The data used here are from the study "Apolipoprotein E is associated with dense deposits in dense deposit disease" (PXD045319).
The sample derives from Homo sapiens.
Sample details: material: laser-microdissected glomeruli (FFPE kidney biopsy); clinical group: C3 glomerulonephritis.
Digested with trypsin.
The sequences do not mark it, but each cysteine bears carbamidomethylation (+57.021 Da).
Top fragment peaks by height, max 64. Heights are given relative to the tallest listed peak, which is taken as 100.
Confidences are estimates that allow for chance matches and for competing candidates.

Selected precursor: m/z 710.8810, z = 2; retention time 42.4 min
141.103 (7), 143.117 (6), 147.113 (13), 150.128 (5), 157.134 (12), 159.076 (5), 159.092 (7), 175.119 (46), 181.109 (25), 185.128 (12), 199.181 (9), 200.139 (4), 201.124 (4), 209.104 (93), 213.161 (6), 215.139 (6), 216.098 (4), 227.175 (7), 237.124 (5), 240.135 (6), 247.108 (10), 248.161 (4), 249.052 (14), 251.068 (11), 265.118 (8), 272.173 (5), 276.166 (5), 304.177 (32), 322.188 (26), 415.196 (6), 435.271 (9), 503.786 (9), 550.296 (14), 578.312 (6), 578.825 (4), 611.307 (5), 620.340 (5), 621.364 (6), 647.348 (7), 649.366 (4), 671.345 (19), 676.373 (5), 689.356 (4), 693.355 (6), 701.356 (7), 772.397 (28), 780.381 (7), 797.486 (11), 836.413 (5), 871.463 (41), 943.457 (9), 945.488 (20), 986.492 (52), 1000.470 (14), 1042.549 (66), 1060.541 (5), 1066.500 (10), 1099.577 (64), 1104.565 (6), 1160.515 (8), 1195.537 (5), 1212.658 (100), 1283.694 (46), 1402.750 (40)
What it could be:
1. HALLDVTPNAVDR (confidence 0.99)
Molecular formula: C61H101N19O20; Precursor mass error: +0.3 ppm; Bonds covered: 8 of 12; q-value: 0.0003; Species: Homo sapiens; Order taken from the database: P8-D12
Interpreted peaks: y_1 (175.119) | y_6 (671.345) | y_7 (772.397) | y_8 (871.463) | y_9 (986.492) | y_10 (1099.577) | y_11 (1212.658) | y_12 (1283.694) | b_2 (209.104) | b_3 (322.188) | b_4 (435.271) | b_5 (550.296) | b_6 (649.366) | b_3-H2O (304.177) | a_2 (181.109) | internal-AL-CO (157.134) | internal-AL (185.128) | internal-LL-CO (199.181) | internal-VT (201.124) | internal-LL (227.175)